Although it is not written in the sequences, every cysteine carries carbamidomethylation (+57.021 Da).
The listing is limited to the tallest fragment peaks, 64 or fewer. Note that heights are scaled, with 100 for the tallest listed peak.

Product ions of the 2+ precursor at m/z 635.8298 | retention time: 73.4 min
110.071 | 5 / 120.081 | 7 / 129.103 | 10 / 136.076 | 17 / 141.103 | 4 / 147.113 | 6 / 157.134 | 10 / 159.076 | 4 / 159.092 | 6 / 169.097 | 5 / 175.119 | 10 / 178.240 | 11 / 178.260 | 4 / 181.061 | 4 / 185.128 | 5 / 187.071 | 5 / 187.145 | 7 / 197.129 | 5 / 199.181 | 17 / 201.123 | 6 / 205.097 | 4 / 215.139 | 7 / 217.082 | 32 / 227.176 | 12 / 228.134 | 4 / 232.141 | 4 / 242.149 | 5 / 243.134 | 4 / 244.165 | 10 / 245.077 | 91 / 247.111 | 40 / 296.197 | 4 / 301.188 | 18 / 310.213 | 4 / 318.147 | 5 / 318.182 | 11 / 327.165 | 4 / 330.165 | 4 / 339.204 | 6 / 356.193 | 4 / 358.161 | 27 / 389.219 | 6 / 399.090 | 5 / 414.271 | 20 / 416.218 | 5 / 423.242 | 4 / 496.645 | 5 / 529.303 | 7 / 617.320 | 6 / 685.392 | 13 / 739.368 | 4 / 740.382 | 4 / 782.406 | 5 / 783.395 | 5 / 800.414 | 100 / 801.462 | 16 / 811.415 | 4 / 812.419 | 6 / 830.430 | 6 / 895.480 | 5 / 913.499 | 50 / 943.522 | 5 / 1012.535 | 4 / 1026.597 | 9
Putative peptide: DELLDGVDLGPK
P(correct): 99%
Alternatives: none close
Modifications: none
Chemical formula: C55H91N13O21
Theoretical neutral mass: 1269.6452 Da
Explained intensity: 60%
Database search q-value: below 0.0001
Measured neutral mass: 1269.645 Da
Peak labels: 147.113 y1 +K, 244.165 y2 +P, 301.188 y3 +G, 414.271 y4 +L, 529.303 y5 +D, 685.392 y7 +GV, 800.414 y8 +D, 913.499 y9 +L, 245.077 b2 +DE, 358.161 b3 +L, 129.103 y1-H2O, 782.406 y8-H2O, 783.395 y8-NH3, 895.480 y9-H2O, 217.082 a2, 330.165 a3, 199.181 LL-CO internal, 215.139 EL-CO internal, 227.176 LL internal, 243.134 EL internal

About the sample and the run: Sample: Moorella thermoacetica ATCC 39073. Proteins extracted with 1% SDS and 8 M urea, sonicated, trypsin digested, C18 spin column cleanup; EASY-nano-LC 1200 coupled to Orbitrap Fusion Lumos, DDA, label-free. Sample details: strain: ATCC 39073. Digest: trypsin. These are HCD spectra acquired on Orbitrap Fusion Lumos.